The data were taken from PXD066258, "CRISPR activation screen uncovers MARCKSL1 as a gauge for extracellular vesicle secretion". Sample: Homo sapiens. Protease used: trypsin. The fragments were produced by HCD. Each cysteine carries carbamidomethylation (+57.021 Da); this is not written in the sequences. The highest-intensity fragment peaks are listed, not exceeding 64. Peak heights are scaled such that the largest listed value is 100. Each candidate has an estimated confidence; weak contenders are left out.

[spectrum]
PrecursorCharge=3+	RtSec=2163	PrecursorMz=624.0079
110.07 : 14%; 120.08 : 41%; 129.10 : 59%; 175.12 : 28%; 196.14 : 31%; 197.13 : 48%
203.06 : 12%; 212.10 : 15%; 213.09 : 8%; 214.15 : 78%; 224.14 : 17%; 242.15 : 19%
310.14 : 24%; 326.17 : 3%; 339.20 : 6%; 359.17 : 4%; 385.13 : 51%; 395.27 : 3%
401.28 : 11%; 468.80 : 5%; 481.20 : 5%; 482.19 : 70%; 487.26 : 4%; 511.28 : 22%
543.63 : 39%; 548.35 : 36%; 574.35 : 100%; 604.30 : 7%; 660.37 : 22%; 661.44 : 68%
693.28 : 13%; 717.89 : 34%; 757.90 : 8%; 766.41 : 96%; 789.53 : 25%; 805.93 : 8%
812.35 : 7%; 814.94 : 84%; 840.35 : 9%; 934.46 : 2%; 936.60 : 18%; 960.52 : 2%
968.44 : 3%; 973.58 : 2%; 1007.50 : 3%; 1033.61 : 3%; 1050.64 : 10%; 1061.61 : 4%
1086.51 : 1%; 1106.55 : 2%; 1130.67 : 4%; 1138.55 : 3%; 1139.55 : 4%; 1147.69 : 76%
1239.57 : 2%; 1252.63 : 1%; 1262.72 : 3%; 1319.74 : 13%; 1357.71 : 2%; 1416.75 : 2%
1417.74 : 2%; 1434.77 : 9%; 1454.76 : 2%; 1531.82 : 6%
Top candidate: QLPPN(+0.98)GDPNFKLFIIR
Reliability: very high
Modified residues: deamidation on N5 | Chemical formula: C88H136N22O23 | Monoisotopic mass: 1869.0149 Da | Intensity explained: 82% | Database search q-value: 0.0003 | From protein: Far upstream element-binding protein 2 (KHSRP, Q92945) | Residues the ladder does not order: Q1-L2
Annotated peaks: 175.12 -> y1 | 401.28 -> y3 | 548.35 -> y4 | 661.44 -> y5 | 789.53 -> y6 | 395.27 -> y6++ | 936.60 -> y7 | 468.80 -> y7++ | 1050.64 -> y8 | 1147.69 -> y9 | 574.35 -> y9++ | 1262.72 -> y10 | 1319.74 -> y11 | 660.37 -> y11++ | 1434.77 -> y12 | 717.89 -> y12++ | 1531.82 -> y13 | 766.41 -> y13++ | 511.28 -> y13+++ | 814.94 -> y14++ | 543.63 -> y14+++ | 242.15 -> b2 | 339.20 -> b3 | 1033.61 -> y8-NH3 | 1130.67 -> y9-NH3 | 1416.75 -> y12-H2O | 1417.74 -> y12-NH3 | 757.90 -> y13-NH3++ | 805.93 -> y14-H2O++ | 224.14 -> b2-H2O | 214.15 -> a2 | 212.10 -> internal-PN | 213.09 -> internal-PN(+0.98) | 310.14 -> internal-PPN(+0.98) | 359.17 -> internal-PNF | 385.13 -> internal-PN(+0.98)GD | 482.19 -> internal-PPN(+0.98)GD | 487.26 -> internal-PNFK | 120.08 -> imm F